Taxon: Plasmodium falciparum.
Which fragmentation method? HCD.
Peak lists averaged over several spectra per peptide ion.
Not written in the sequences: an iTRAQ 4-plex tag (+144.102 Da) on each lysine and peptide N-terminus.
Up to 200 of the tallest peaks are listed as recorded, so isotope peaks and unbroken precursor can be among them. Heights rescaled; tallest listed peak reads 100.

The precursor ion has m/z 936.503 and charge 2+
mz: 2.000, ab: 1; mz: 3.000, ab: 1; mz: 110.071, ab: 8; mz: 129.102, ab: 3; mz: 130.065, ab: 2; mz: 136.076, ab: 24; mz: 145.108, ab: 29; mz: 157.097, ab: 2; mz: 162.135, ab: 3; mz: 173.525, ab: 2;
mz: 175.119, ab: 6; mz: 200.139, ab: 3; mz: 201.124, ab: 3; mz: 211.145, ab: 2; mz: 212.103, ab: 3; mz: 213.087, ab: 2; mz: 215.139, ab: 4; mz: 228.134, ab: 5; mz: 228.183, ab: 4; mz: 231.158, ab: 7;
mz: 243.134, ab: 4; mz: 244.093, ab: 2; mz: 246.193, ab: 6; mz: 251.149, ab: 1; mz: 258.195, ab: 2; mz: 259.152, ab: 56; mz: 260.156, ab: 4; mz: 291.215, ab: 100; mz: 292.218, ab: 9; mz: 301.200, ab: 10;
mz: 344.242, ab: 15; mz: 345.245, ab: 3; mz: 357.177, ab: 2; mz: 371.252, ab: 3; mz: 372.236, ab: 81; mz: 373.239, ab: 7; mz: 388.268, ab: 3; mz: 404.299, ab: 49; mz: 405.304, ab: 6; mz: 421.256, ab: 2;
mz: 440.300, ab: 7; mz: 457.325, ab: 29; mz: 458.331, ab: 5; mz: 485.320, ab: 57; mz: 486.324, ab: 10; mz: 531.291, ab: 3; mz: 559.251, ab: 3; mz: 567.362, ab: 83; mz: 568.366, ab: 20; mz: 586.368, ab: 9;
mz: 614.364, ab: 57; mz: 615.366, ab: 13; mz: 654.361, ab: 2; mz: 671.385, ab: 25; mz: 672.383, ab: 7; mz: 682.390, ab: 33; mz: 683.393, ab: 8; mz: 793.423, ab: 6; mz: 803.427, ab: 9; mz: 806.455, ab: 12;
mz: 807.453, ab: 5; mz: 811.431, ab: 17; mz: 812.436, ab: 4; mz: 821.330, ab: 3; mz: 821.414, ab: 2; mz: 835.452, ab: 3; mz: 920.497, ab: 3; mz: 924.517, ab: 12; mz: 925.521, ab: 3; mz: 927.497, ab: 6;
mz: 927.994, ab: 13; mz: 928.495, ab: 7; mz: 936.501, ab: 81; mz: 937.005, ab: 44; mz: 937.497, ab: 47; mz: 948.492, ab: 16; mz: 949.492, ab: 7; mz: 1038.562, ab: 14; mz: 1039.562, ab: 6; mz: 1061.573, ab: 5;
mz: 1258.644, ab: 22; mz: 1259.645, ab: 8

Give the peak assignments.
136.08 -> Y immonium, 145.11 -> whole tag, 200.14 -> internal-NL-CO, 215.14 -> internal-IE-CO, 228.13 -> internal-NL, 231.16 -> a1, 243.13 -> internal-IE, 259.15 -> b1, 260.16 -> b1 13C, 291.22 -> y1, 292.22 -> y1 13C, 344.24 -> a2, 345.25 -> a2 13C, 357.18 -> internal-NLE, 372.24 -> b2, 373.24 -> b2 13C, 404.30 -> y2, 405.30 -> y2 13C, 457.33 -> a3, 458.33 -> a3 13C, 485.32 -> b3, 486.32 -> b3 13C, 567.36 -> y3, 568.37 -> y3 13C, 586.37 -> a4, 614.36 -> b4, 615.37 -> b4 13C, 654.36 -> b5-NH3, 671.39 -> b5, 672.38 -> b5 13C, 682.39 -> y4, 683.39 -> y4 13C, 793.42 -> y5-H2O, 811.43 -> y5, 812.44 -> y5 13C, 920.50 -> a7, 924.52 -> y6, 925.52 -> y6 13C, 927.50 -> precursor-H2O(2+), 927.99 -> precursor-NH3(2+), 928.50 -> precursor-NH3(2+) 13C, 936.50 -> precursor(2+), 937.01 -> precursor(2+) 13C, 937.50 -> precursor(2+) 13C2, 948.49 -> b7, 949.49 -> b7 13C, 1038.56 -> y7, 1039.56 -> y7 13C, 1061.57 -> b8, 1258.64 -> y9, 1259.65 -> y9 13C

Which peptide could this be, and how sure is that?
NLIEGYNLEDYIK (prob. 99%)

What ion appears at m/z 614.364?
m/z 614.364 is assigned as b4, that is, the first 4 residues (NLIE), charge 1+.

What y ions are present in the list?
y1, y2, y3, y4, y5, y6, y7 and y9.